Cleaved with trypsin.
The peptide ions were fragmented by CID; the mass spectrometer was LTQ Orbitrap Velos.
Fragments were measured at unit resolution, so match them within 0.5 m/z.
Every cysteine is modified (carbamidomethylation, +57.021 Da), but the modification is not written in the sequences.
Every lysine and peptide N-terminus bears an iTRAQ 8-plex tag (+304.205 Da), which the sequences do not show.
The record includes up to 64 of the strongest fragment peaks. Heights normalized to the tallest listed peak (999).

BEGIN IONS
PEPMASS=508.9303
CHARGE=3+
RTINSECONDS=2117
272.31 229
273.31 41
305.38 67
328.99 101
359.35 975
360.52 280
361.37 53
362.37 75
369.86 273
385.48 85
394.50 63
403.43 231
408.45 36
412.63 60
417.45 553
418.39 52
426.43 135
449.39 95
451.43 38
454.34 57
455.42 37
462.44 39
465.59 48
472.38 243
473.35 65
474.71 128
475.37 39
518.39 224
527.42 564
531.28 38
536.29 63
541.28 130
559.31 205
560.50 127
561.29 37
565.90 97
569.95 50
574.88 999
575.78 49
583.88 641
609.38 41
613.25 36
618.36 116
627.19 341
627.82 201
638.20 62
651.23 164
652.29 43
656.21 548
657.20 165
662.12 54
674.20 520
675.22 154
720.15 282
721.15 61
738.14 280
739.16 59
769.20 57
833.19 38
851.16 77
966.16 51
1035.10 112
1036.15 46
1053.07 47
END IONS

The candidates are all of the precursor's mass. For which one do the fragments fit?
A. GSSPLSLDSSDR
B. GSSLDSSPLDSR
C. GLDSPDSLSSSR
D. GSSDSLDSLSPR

Candidate D, GSSDSLDSLSPR. Totals of matched b and y ions: 4 for A, 6 for B, 2 for C and 14 for D.

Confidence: very strong, 99%
Peaks accounted for:
272.31	y2
359.35	y3
360.52	y3 iso1
362.37	b1
369.86	b5^2
394.50	y7^2
417.45	b6-18^2
426.43	b6^2
449.39	b2
454.34	y4-18
472.38	y4
473.35	y4 iso1
474.71	b7-18^2
518.39	b8-18^2 or b3-18
527.42	b8^2
536.29	b3
541.28	y5-18
559.31	y5
574.88	b9-18^2
583.88	b9^2
618.36	b10-18^2
627.19	b10^2
651.23	b4
652.29	b4 iso1
674.20	y6
675.22	y6 iso1
738.14	b5
739.16	b5 iso1